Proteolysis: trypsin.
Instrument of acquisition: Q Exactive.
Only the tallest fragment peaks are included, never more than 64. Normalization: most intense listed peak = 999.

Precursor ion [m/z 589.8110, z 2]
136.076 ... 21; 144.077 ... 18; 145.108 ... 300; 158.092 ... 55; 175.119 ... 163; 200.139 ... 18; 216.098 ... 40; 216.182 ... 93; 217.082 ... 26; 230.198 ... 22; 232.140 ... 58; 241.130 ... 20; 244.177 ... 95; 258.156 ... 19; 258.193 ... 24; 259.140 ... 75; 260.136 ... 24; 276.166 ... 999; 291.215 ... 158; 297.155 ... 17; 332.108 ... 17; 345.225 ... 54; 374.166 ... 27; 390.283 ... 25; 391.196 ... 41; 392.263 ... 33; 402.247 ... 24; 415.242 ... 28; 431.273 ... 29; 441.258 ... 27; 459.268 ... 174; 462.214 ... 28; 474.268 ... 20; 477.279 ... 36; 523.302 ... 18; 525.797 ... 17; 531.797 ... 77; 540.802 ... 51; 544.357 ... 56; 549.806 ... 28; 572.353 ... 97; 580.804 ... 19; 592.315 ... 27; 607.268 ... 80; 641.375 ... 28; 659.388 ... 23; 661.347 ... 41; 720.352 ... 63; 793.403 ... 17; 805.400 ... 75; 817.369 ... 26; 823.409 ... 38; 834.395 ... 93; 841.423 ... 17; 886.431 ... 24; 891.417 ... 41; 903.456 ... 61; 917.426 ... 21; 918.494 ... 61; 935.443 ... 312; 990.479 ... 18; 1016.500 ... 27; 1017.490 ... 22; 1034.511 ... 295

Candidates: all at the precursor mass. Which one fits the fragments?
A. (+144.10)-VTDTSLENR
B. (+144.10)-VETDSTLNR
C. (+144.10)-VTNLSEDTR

Pick C, (+144.10)-VTNLSEDTR.

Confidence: 0.99
Interpreted peaks:
145.108 intact tag
158.092 y1-NH3
175.119 y1
216.098 int TN
216.182 a1
217.082 int SE
244.177 b1
258.156 y2-H2O
259.140 y2-NH3
276.166 y2
332.108 int SED
345.225 b2
374.166 y3-NH3
391.196 y3
431.273 a3
441.258 b3-H2O
459.268 b3
544.357 a4
572.353 b4
580.804 precursor-H2O^2+
607.268 y5
641.375 b5-H2O
659.388 b5
720.352 y6
817.369 y7-NH3
834.395 y7
886.431 b7-NH3
903.456 b7
917.426 y8-H2O
935.443 y8